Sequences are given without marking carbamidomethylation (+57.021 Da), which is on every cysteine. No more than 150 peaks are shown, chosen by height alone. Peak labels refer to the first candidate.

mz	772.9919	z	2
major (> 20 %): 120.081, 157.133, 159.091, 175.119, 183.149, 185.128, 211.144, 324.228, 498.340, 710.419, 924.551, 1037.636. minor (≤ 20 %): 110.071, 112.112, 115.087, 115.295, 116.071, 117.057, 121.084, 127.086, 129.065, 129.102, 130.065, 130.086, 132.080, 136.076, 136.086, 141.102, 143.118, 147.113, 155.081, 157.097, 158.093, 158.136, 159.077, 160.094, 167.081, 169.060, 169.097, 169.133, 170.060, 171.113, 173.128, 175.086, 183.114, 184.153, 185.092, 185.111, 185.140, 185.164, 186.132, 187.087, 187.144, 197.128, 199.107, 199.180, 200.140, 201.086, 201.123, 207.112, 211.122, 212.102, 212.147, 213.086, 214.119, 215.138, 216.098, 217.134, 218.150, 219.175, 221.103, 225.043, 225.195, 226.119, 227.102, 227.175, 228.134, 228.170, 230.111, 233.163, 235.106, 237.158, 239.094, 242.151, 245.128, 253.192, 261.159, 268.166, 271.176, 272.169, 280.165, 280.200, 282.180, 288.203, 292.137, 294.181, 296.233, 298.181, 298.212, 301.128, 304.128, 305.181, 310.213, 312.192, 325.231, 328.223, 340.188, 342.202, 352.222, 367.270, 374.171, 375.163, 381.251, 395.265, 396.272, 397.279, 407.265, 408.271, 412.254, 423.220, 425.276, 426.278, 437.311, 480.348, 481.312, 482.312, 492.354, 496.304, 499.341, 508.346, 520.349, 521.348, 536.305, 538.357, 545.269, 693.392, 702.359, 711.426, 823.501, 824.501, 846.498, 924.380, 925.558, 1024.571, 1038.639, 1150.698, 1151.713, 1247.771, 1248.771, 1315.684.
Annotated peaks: 175.119 y(1) +R, 288.203 y(2) +L, 498.340 y(4) +PL, 710.419 y(6) +PD, 823.501 y(7) +L, 412.254 y(7)++, 924.551 y(8) +T, 1037.636 y(9) +I, 1247.771 y(11) +PI, 185.128 b(2) +AI, 298.212 b(3) +L, 395.265 b(4) +P, 508.346 b(5) +I, 158.093 y(1)-NH3, 271.176 y(2)-NH3, 481.312 y(4)-NH3, 693.392 y(6)-NH3, 280.200 b(3)-H2O, 157.133 a(2), 367.270 a(4), 183.149 int(LP-CO), 185.092 int(PD-CO), 187.144 int(IT-CO), 197.128 int(IT-H2O), 199.180 int(IL-CO), 211.144 int(LP), 213.086 int(PD), 215.138 int(IT), 227.175 int(IL), 294.181 int(TLP-H2O), 310.213 int(IIT-H2O), 312.192 int(TLP), 324.228 int(ILP), 328.223 int(IIT), 423.220 int(LPDP), 425.276 int(PIIT), 437.311 int(ILPI), 536.305 int(PDPLL), 538.357 int(PIITL), 158.136 a(2) 13C, 184.153 int(LP-CO) 13C, 186.132 b(2) 13C, 212.147 int(LP) 13C, 325.231 int(ILP) 13C, 396.272 b(4) 13C, 426.278 int(PIIT) 13C, 482.312 y(4)-NH3 13C, 499.341 y(4) 13C, 711.426 y(6) 13C, 824.501 y(7) 13C, 925.558 y(8) 13C, 1038.639 y(9) 13C, 1248.771 y(11) 13C
ID: AILPIITLPDPLLR
Chance of being right: 0.99
Formula: C74H129N17O18
Error: -0.6 ppm
Share of listed intensity explained: 69%
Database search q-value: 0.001
Measured neutral mass: 1543.969 Da
Order not shown by the fragments: A1-I2, P9-D10, P11-L12

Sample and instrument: Sample details: organism: bioreactor microbial community (Methylocystis, Pseudoxanthomonas, Meiothermus); treatment: methane with selenate as electron acceptor. The peptides come from proteins digested with trypsin. Acquisition: HCD on Q Exactive Plus.